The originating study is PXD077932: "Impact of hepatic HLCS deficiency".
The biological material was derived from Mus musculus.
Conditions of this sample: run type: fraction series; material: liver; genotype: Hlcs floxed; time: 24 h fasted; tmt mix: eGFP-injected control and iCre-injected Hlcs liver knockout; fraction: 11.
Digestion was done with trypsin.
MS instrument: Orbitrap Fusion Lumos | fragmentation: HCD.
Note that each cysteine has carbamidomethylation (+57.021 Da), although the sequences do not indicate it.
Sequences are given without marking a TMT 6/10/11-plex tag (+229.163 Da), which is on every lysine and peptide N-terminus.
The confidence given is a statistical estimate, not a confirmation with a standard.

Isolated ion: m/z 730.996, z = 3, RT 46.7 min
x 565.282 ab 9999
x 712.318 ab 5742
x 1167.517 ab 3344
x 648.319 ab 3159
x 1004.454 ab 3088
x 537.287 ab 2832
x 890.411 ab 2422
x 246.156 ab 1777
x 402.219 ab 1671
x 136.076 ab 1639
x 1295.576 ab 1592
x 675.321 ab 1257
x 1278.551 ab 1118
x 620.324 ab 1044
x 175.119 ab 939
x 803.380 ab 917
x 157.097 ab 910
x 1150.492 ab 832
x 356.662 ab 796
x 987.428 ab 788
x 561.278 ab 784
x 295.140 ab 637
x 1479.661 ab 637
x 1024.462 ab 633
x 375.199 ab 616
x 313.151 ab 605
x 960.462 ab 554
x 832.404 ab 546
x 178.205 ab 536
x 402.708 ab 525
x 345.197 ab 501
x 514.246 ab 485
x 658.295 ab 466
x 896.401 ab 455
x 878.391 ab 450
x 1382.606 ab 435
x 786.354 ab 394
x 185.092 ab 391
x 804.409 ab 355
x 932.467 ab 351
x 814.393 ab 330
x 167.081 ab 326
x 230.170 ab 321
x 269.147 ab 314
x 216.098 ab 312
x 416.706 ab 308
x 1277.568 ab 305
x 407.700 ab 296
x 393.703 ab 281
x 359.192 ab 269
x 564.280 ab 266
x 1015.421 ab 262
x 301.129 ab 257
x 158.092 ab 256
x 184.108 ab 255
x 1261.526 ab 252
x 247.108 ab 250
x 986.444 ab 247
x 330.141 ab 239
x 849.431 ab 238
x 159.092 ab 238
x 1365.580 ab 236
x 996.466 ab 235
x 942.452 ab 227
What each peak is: 136.076 (imm Y), 157.097 (internal-PS-CO), 158.092 (y1-NH3), 159.092 (imm W), 167.081 (internal-PS-H2O), 175.119 (y1), 185.092 (internal-PS), 216.098 (internal-SQ), 230.170 (cleaved tag), 246.156 (y2), 295.140 (internal-PSQ-H2O), 301.129 (internal-NW), 313.151 (internal-PSQ), 330.141 (internal-NSQ), 345.197 (b1), 375.199 (y3), 402.219 (b2), 537.287 (a3), 561.278 (y4), 565.282 (b3), 648.319 (b4-CH4SO), 658.295 (y5-NH3), 675.321 (y5), 712.318 (b4), 786.354 (y6-NH3), 803.380 (y6), 832.404 (b6-CH4SO), 878.391 (b6-H2O), 890.411 (y7), 896.401 (b6), 960.462 (b7-CH4SO), 986.444 (y8-H2O), 987.428 (y8-NH3), 996.466 (a7), 1004.454 (y8), 1024.462 (b7), 1150.492 (y9-NH3), 1167.517 (y9), 1277.568 (y10-H2O), 1278.551 (y10-NH3), 1295.576 (y10), 1365.580 (y11-NH3), 1382.606 (y11), 1479.661 (y12)
Proposed peptide: DGYM(+15.99)PSQYNSQNWEAR
Probability correct: 99%
Molecular formula: C91[13C]4H136N25[15N]O32S
Explained intensity: 88%
Precursor neutral mass: 2189.966 Da